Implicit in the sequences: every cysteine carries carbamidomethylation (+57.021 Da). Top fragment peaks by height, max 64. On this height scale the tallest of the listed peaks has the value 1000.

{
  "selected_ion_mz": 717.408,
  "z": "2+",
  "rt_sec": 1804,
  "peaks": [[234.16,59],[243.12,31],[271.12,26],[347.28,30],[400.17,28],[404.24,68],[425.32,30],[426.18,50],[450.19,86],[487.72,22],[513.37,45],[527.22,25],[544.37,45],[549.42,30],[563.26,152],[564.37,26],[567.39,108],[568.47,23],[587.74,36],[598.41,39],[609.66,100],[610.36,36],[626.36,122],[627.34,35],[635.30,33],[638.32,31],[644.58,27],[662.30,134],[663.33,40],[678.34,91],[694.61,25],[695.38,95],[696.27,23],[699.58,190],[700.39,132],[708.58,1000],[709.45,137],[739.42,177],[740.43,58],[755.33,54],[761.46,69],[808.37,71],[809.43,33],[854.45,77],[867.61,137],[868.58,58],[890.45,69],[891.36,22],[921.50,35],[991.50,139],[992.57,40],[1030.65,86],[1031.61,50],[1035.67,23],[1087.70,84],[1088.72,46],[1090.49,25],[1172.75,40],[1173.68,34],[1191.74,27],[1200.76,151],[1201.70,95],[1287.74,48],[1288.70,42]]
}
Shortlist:
  NRELLIQYGLSK 99%
Molecular formula: C64H108N18O19 | Cleavages seen: 10 of 11 | Organism: Trypanosoma brucei | Precursor neutral mass: 1432.801 Da
Assigned peaks:
234.16	y2
347.28	y3
404.24	y4
567.39	y5
695.38	y6
808.37	y7
921.50	y8
271.12	b2
400.17	b3
513.37	b4
626.36	b5
739.42	b6
867.61	b7
1030.65	b8
1087.70	b9
1200.76	b10
1287.74	b11
549.42	y5-H2O
678.34	y6-NH3
243.12	a2
598.41	a5
708.58	parent-H2O 2+
568.47	y5 iso1
627.34	b5 iso1
696.27	y6 iso1
740.43	b6 iso1
809.43	y7 iso1
868.58	b7 iso1
1031.61	b8 iso1
1088.72	b9 iso1
1201.70	b10 iso1
1288.70	b11 iso1

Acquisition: The biological material was derived from Trypanosoma brucei brucei TREU927. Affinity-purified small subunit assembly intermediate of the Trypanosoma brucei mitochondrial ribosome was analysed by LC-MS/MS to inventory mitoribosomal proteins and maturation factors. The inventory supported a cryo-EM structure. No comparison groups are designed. Sample conditions: strain: TREU927; material: affinity-purified mitoribosomal small subunit assembly intermediate. The digesting enzyme was trypsin. Data were collected on LTQ Orbitrap Elite. Fragment m/z values are accurate only to about 0.5.